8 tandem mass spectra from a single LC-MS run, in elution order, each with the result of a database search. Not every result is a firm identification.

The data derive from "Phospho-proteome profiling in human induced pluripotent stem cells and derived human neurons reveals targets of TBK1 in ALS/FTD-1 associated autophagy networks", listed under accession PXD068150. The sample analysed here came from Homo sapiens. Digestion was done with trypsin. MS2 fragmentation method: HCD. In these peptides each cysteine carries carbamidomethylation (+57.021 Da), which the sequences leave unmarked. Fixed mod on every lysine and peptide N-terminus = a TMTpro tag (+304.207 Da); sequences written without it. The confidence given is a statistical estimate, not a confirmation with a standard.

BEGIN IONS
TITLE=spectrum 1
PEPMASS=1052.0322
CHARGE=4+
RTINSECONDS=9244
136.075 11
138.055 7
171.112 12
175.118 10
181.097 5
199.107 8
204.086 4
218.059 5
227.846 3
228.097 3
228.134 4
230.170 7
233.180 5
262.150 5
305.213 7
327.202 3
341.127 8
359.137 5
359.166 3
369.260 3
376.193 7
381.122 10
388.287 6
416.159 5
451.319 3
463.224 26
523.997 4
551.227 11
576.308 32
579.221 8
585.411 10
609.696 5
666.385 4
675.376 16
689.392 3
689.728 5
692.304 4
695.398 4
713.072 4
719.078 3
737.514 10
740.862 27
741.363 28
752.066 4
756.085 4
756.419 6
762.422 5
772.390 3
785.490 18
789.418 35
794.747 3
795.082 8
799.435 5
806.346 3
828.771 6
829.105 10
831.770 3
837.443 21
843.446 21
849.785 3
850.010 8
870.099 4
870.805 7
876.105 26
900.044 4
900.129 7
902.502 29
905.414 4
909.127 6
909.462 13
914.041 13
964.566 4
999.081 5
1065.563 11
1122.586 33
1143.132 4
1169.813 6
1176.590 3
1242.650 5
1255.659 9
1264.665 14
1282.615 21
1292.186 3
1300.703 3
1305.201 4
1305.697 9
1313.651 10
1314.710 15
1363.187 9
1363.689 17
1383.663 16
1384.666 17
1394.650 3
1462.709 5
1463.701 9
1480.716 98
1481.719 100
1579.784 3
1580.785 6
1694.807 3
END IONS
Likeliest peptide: KKPSTDEQTS(ph)SAEEDVPTCGYLNVLSNSR
Reliability: 0.65
Not ruled out: KKPSTDEQTSS(ph)AEEDVPTCGYLNVLSNSR 0.25; KKPSTDEQT(ph)SSAEEDVPTCGYLNVLSNSR 0.05
These differ only in where the modification sits.
Fragment annotation, taking the likeliest candidate: 136.075 is Y immonium | 171.112 is int(PT-CO) | 175.118 is y1 | 181.097 is int(PT-H2O) | 199.107 is int(PT) | 218.059 is int(CG) | 228.134 is int(LN) | 262.150 is y2 | 305.213 is intact tag | 327.202 is int(LNV) | 341.127 is int(PTC-H2O) | 359.137 is int(PTC) | 359.166 is y3-NH3 | 369.260 is b1 2+ | 376.193 is y3 | 381.122 is int(CGY) | 416.159 is int(PTCG) | 463.224 is y4 | 523.997 is b6 3+ | 576.308 is y5 | 579.221 is int(PTCGY) | 585.411 is b2 2+ | 609.696 is b8 3+ | 675.376 is y6 | 692.304 is int(PTCGYL) | 737.514 is b1 | 740.862 is y13 2+ | 741.363 is y13 2+ M+1 | 772.390 is y7-NH3 | 785.490 is b6 2+ | 789.418 is y7 | 794.747 is b13 3+ | 795.082 is b13 3+ M+1 | 850.010 is b7 2+ | 876.105 is b15 3+ | 902.502 is y8 | 909.127 is b16 3+ | 909.462 is b16 3+ M+1 | 914.041 is b8 2+ | 964.566 is b9 2+ | 999.081 is b10-H3PO4 2+ | 1065.563 is y9 | 1122.586 is y10 | 1169.813 is b2 | 1264.665 is b15-H3PO4 2+ | 1282.615 is y11 | 1313.651 is b15 2+ | 1363.187 is b16 2+ | 1363.689 is b16 2+ M+1 | 1383.663 is y12 | 1384.666 is y12 M+1 | 1462.709 is y13-H2O | 1463.701 is y13-NH3 | 1480.716 is y13 | 1481.719 is y13 M+1 | 1579.784 is y14 | 1580.785 is y14 M+1 | 1694.807 is y15

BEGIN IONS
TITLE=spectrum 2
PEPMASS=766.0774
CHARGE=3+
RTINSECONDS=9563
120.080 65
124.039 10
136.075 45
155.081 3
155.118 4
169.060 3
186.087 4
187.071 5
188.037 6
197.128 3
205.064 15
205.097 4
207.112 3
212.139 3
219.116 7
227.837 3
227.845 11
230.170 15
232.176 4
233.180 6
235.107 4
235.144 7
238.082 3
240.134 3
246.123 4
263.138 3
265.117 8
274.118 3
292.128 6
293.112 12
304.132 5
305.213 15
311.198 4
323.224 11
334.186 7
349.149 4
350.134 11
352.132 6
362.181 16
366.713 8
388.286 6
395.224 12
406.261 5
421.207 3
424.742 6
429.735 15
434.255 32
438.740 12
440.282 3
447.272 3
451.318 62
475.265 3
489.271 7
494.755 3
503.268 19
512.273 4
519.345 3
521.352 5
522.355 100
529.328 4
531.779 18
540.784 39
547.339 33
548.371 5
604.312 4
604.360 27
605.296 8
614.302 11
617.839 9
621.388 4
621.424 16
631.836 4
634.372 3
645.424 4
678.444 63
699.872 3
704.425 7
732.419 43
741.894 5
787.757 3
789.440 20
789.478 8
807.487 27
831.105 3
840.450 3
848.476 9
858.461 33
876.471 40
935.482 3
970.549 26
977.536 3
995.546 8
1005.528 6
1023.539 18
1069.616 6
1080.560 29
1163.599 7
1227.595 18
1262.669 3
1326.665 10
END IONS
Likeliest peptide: ELGQGSFGM(ox)VYEGVAK
Reliability: 0.99
Fragment annotation: 120.080 is F immonium | 136.075 is Y immonium | 169.060 is int(EG-H2O) | 186.087 is int(GQ) | 187.071 is int(EG) | 205.064 is int(GM(ox)) | 205.097 is int(FG) | 207.112 is int(SF-CO) | 235.107 is int(SF) | 235.144 is int(VY-CO) | 263.138 is int(VY) | 265.117 is int(YE-CO) | 274.118 is int(GSF-H2O) | 292.128 is int(GSF) | 293.112 is int(YE) | 304.132 is int(GM(ox)V) | 305.213 is intact tag | 349.149 is int(GSFG) | 350.134 is int(YEG) | 352.132 is int(FGM(ox)) | 406.261 is a1 | 434.255 is b1 | 451.318 is y1 | 519.345 is a2 | 522.355 is y2 | 529.328 is b2-H2O | 547.339 is b2 | 604.360 is b3 | 621.424 is y3 | 678.444 is y4 | 704.425 is a4 | 732.419 is b4 | 789.440 is b5 | 789.478 is y5-H2O | 807.487 is y5 | 848.476 is a6 | 858.461 is b6-H2O | 876.471 is b6 | 970.549 is y6 | 995.546 is a7 | 1005.528 is b7-H2O | 1023.539 is b7 | 1069.616 is y7 | 1080.560 is b8 | 1163.599 is b9-CH4SO | 1227.595 is b9 | 1262.669 is b10-CH4SO | 1326.665 is b10

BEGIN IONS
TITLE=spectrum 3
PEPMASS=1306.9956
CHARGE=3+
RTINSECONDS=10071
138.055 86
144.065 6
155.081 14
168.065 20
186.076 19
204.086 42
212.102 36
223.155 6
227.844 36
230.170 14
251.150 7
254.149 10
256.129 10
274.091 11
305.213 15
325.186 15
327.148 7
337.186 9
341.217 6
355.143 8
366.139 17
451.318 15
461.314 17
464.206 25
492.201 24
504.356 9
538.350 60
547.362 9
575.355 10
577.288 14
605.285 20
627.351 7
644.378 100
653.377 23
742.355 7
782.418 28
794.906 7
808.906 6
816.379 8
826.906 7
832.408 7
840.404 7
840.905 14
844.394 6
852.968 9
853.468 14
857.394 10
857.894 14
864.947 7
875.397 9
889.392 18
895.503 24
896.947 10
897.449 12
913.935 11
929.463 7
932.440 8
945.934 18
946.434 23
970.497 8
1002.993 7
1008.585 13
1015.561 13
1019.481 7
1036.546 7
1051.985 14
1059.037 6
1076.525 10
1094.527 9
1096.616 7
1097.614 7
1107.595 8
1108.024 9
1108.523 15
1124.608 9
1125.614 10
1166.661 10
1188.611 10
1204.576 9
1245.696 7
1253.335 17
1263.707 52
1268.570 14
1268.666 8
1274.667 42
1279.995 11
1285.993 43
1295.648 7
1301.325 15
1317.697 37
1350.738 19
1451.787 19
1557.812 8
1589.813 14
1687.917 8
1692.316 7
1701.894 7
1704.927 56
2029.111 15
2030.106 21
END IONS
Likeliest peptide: RNS(ph)PM(ox)AQTPPCHLPNIPGVTSPGTLIEDSK
Reliability: 0.95
Fragment annotation: 254.149 is int(PGV) | 256.129 is int(PGT) | 305.213 is intact tag | 325.186 is int(LPN) | 355.143 is int(PPC) | 451.318 is y1 | 461.314 is b1 | 492.201 is int(PPCH) | 538.350 is y2 | 547.362 is a2 | 575.355 is b2 | 605.285 is int(PPCHL) | 644.378 is b3-H3PO4 | 653.377 is y3 | 742.355 is b3 | 782.418 is y4 | 840.404 is b12-H3PO4 2+ | 852.968 is y14 2+ | 853.468 is y14 2+ M+1 | 889.392 is b12 2+ | 895.503 is y5 | 896.947 is b13-H3PO4 2+ | 897.449 is b13-H3PO4 2+ M+1 | 945.934 is b13 2+ | 946.434 is b13 2+ M+1 | 1008.585 is y6 | 1059.037 is b16-H3PO4 2+ | 1108.024 is b16 2+ | 1108.523 is b16 2+ M+1 | 1166.661 is y8 | 1188.611 is b8-H3PO4 | 1245.696 is y9-H2O | 1263.707 is y9 | 1268.570 is b8-H2O | 1268.666 is y21 2+ | 1301.325 is p-NH3 3+ | 1350.738 is y10 | 1451.787 is y11 | 1704.927 is y14 | 2029.111 is y17 | 2030.106 is y17 M+1

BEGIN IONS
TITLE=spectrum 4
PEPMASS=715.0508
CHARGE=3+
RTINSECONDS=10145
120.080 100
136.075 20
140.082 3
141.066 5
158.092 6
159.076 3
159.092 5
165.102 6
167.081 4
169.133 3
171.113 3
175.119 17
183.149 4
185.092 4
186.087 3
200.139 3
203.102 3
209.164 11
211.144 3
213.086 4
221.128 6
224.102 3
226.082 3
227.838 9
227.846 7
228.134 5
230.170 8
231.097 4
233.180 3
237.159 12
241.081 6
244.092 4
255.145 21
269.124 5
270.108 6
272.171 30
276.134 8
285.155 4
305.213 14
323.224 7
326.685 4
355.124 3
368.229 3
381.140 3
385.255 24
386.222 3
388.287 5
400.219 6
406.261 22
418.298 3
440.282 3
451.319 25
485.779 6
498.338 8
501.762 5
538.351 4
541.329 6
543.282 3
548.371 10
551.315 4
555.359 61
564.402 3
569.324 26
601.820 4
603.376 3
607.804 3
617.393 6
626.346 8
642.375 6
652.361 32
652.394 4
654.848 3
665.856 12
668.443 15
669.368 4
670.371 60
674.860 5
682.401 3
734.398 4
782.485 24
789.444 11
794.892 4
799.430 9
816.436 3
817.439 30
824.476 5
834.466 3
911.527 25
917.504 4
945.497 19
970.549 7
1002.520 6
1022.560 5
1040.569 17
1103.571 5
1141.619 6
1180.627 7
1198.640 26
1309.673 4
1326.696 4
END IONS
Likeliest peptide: TYTFQGTEENIGILPR
Reliability: 0.99
Fragment annotation: 120.080 is F immonium | 136.075 is Y immonium | 141.066 is int(GT-H2O) | 158.092 is y1-NH3 | 159.076 is int(GT) | 171.113 is int(IG) | 175.119 is y1 | 183.149 is int(LP-CO) | 186.087 is int(QG) | 200.139 is int(NI-CO) | 203.102 is int(TE-CO) | 211.144 is int(LP) | 213.086 is int(TE-H2O) | 226.082 is int(EN-H2O) | 228.134 is int(NI) | 231.097 is int(TE) | 244.092 is int(EN) | 255.145 is y2-NH3 | 272.171 is y2 | 276.134 is int(FQ) | 285.155 is int(NIG) | 305.213 is intact tag | 368.229 is y3-NH3 | 385.255 is y3 | 406.261 is b1 | 498.338 is y4 | 541.329 is a2 | 551.315 is b2-H2O | 555.359 is y5 | 569.324 is b2 | 642.375 is a3 | 652.361 is b3-H2O | 654.848 is y12-H2O 2+ | 668.443 is y6 | 670.371 is b3 | 782.485 is y7 | 789.444 is a4 | 799.430 is b4-H2O | 817.439 is b4 | 911.527 is y8 | 917.504 is a5 | 945.497 is b5 | 1002.520 is b6 | 1022.560 is y9-H2O | 1040.569 is y9 | 1103.571 is b7 | 1141.619 is y10 | 1180.627 is y11-H2O | 1198.640 is y11 | 1309.673 is y12-NH3 | 1326.696 is y12

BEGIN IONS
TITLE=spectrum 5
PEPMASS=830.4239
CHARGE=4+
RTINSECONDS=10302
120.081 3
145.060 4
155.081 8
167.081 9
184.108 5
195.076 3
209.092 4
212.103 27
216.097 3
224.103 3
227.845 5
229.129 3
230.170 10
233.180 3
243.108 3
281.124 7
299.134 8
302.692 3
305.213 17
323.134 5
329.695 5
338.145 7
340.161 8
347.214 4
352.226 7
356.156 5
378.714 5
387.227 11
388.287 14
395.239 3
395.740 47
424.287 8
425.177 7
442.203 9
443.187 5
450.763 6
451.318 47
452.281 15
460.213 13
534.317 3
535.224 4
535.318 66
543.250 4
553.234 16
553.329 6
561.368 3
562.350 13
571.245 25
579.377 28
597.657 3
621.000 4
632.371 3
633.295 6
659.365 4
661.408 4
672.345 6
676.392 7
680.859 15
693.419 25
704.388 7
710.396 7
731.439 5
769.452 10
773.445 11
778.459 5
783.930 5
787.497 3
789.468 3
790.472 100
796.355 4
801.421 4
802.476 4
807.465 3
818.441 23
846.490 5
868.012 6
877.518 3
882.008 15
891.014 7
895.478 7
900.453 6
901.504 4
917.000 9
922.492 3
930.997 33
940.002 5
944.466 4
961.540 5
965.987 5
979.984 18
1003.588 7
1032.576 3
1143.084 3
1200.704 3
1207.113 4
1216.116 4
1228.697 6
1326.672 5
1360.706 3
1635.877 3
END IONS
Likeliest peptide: FT(ph)PVASKFS(ph)PGAPGGSGSQPNQK
Reliability: 0.99
Fragment annotation: 120.081 is F immonium | 145.060 is int(GS) | 155.081 is int(PG) | 184.108 is int(PN-CO) | 212.103 is int(PN) | 216.097 is int(SQ) | 243.108 is int(NQ) | 299.134 is int(PGGS) | 305.213 is intact tag | 340.161 is int(QPN) | 347.214 is y3 2+ | 356.156 is int(PGGSG) | 387.227 is y4-NH3 2+ | 395.740 is y4 2+ | 424.287 is a1 | 443.187 is int(PGGSGS) | 451.318 is y1 | 452.281 is b1 | 535.318 is b2-H3PO4 | 561.368 is y2-H2O | 562.350 is y2-NH3 | 579.377 is y2 | 632.371 is b3-H3PO4 | 633.295 is b2 | 661.408 is b7-H3PO4 2+ | 672.345 is y11-NH3 2+ | 676.392 is y3-NH3 | 680.859 is y11 2+ | 693.419 is y3 | 710.396 is b7 2+ | 731.439 is b4-H3PO4 | 773.445 is y4-NH3 | 783.930 is b8 2+ | 787.497 is int(PVASK) | 790.472 is y4 | 802.476 is b5-H3PO4 | 818.441 is b9-H3PO4 2+ | 895.478 is b11-H3PO4 2+ | 900.453 is b5 | 901.504 is y5-NH3 | 930.997 is b12-H3PO4 2+ | 944.466 is b11 2+ | 979.984 is b12 2+ | 1216.116 is b19-H3PO4 2+ | 1360.706 is y11 | 1635.877 is b9-H3PO4

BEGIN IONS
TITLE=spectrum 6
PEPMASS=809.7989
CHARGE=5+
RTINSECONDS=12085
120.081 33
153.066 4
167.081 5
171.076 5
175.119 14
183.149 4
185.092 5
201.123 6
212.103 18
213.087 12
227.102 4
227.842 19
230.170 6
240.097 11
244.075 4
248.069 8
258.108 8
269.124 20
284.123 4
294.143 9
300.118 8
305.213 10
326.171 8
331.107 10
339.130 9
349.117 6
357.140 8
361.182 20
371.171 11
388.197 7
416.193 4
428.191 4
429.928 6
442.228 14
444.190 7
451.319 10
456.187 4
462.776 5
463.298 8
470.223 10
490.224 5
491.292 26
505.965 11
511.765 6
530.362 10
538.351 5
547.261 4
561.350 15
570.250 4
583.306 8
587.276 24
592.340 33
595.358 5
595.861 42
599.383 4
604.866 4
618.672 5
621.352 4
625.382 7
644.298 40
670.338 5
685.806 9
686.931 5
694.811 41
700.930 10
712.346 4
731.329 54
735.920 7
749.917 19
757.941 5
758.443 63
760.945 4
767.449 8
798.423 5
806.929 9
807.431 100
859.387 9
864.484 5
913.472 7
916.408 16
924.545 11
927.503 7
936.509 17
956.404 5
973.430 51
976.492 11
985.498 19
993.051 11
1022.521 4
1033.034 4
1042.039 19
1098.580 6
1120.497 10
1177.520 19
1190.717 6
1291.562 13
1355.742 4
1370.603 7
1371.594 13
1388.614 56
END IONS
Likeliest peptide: WTPKS(ph)PLDPDSGLLSCTLPNGFGGQSGPEGER
Reliability: 0.99
Fragment annotation: 120.081 is F immonium | 175.119 is y1 | 185.092 is int(DP-CO) | 201.123 is int(LS) | 212.103 is int(PN) | 213.087 is int(DP) | 227.102 is int(PE) | 248.069 is int(SC) | 269.124 is int(PNG) | 284.123 is int(GPE) | 294.143 is y5 2+ | 300.118 is int(PDS) | 305.213 is intact tag | 326.171 is int(PLD) | 331.107 is int(SCT-H2O) | 349.117 is int(SCT) | 357.140 is int(PDSG) | 361.182 is y3 | 416.193 is int(PNGF) | 463.298 is a1 | 470.223 is int(PDSGL) | 490.224 is y4 | 491.292 is b1 | 530.362 is int(PK) | 561.350 is b4 2+ | 570.250 is y5-NH3 | 583.306 is int(PDSGLL) | 587.276 is y5 | 592.340 is b2 | 595.861 is b5-H3PO4 2+ | 644.298 is y6 | 685.806 is y14-H2O 2+ | 694.811 is y14 2+ | 700.930 is b7-H3PO4 2+ | 731.329 is y7 | 749.917 is b7 2+ | 758.443 is b8-H3PO4 2+ | 798.423 is b8-H2O 2+ | 807.431 is b8 2+ | 859.387 is y8 | 864.484 is b10-H3PO4 2+ | 913.472 is b10 2+ | 916.408 is y9 | 936.509 is b12-H3PO4 2+ | 956.404 is y10-NH3 | 973.430 is y10 | 976.492 is b12-H2O 2+ | 985.498 is b12 2+ | 993.051 is b13-H3PO4 2+ | 1022.521 is int(PKS(ph)PLD) | 1033.034 is b13-H2O 2+ | 1042.039 is b13 2+ | 1098.580 is b14 2+ | 1120.497 is y11 | 1177.520 is y12 | 1190.717 is b5-H3PO4 | 1291.562 is y13 | 1370.603 is y14-H2O | 1371.594 is y14-NH3 | 1388.614 is y14

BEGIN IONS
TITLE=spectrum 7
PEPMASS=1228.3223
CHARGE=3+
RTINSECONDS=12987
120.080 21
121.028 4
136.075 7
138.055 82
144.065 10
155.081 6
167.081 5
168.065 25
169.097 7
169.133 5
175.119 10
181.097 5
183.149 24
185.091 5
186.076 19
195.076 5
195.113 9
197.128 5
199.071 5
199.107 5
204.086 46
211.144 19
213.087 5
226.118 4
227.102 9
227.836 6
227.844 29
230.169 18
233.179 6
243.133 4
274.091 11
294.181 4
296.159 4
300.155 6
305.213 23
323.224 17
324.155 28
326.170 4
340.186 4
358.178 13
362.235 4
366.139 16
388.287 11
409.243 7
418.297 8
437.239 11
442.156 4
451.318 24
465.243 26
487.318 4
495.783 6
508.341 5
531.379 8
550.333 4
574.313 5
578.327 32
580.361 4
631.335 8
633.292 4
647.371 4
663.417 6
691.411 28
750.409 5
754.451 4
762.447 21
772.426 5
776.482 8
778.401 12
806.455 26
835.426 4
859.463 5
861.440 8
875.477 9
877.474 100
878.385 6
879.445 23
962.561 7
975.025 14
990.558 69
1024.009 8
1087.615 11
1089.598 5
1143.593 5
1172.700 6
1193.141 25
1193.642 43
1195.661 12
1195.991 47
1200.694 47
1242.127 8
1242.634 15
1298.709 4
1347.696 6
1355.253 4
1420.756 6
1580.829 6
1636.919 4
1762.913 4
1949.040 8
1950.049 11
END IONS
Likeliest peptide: CLLADLPLPPELPGGDDLSKS(ph)PEEK
Reliability: 0.90
Not ruled out: CLLADLPLPPELPGGDDLS(ph)KSPEEK 0.10
These differ only in where the modification sits.
Fragment annotation, taking the likeliest candidate: 300.155 is int(LAD) | 305.213 is intact tag | 324.155 is int(PPE) | 326.170 is int(DLP) | 340.186 is int(PEL) | 437.239 is int(LPPE) | 442.156 is int(PGGDD) | 451.318 is y1 | 465.243 is b1 | 550.333 is a2 | 578.327 is b2 | 580.361 is y2 | 647.371 is int(PLPPEL) | 663.417 is a3 | 691.411 is b3 | 754.451 is y8-H3PO4 2+ | 762.447 is b4 | 806.455 is y4 | 859.463 is b5-H2O | 875.477 is y5-H3PO4 | 877.474 is b5 | 962.561 is a6 | 975.025 is y13-H3PO4 2+ | 990.558 is b6 | 1024.009 is y13 2+ | 1087.615 is b7 | 1172.700 is a8 | 1193.141 is y17-H3PO4 2+ | 1193.642 is y17-H3PO4 2+ M+1 | 1195.661 is p-H3PO4 3+ | 1195.991 is p-H3PO4 3+ M+1 | 1200.694 is b8 | 1242.127 is y17 2+ | 1242.634 is y17 2+ M+1 | 1636.919 is b12 | 1949.040 is y13-H3PO4 | 1950.049 is y13-H3PO4 M+1

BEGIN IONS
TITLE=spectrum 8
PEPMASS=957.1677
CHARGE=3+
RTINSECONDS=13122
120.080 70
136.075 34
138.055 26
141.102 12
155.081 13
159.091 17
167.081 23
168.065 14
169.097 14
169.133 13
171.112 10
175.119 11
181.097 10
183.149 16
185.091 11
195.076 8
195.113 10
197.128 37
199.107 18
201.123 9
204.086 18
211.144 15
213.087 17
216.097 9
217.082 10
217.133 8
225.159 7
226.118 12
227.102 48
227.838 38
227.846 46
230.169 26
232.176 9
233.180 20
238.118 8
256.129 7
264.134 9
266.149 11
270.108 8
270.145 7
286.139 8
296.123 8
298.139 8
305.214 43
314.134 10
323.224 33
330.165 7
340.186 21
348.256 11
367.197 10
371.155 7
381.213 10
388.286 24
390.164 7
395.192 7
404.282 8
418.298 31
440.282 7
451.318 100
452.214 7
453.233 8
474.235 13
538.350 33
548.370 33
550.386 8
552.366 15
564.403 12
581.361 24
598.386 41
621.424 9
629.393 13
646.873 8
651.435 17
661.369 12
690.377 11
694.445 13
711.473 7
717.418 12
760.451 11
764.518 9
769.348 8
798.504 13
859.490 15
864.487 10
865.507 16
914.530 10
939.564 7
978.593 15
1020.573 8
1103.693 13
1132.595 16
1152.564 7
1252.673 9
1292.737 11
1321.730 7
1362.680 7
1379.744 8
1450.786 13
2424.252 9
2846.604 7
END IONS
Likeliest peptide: LYIGNLSENAAPS(ph)DLESIFK
Reliability: 0.95
Fragment annotation: 120.080 is F immonium | 136.075 is Y immonium | 305.214 is intact tag | 330.165 is int(LSE) | 418.298 is b1 | 451.318 is y1 | 581.361 is b2 | 598.386 is y2 | 661.369 is y9-H3PO4 2+ | 694.445 is b3 | 711.473 is y3 | 798.504 is y4 | 865.507 is b5 | 978.593 is b6 | 1321.730 is y9-H3PO4 | 1379.744 is b10 | 1450.786 is b11